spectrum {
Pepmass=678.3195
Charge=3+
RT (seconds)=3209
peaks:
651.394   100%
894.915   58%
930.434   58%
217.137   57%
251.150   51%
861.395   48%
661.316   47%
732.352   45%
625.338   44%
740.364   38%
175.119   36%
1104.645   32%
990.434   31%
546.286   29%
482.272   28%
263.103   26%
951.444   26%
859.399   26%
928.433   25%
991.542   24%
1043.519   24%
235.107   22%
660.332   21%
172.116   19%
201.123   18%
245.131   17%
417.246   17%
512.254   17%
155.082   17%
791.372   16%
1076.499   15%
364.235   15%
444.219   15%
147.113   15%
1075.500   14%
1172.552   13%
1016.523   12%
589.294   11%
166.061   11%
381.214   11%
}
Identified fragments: 175.12 y1, 217.14 a2, 245.13 b2, 417.25 y3, 546.29 y4, 661.32 y5, 732.35 y6, 859.40 b7, 861.40 y7, 894.92 y15++, 930.43 b8, 990.43 y8, 1043.52 b9, 1172.55 b10
Candidate: MLAEREEALEEADELER 0.99
Theoretical neutral mass: 2031.9419 Da
Share of listed intensity explained: 44%
Bonds covered: 10 of 16
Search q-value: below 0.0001
Order not fixed by the main ion series: M1-L2, A3-E7, L15-E16
Likely interfering peptide: LQNEDENIFHMASPTER (3+), giving 589.29 y5, 660.33 y6, 791.37 y7, 928.43 y8, 1075.50 y9

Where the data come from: This one is from Mus musculus. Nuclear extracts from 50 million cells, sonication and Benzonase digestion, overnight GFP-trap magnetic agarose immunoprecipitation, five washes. Conditions of this sample: material: nuclear extract; extract: GFP-trap immunoprecipitate. The sample was digested using trypsin. The instrument was Q Exactive HF-X, and the fragmentation method was HCD.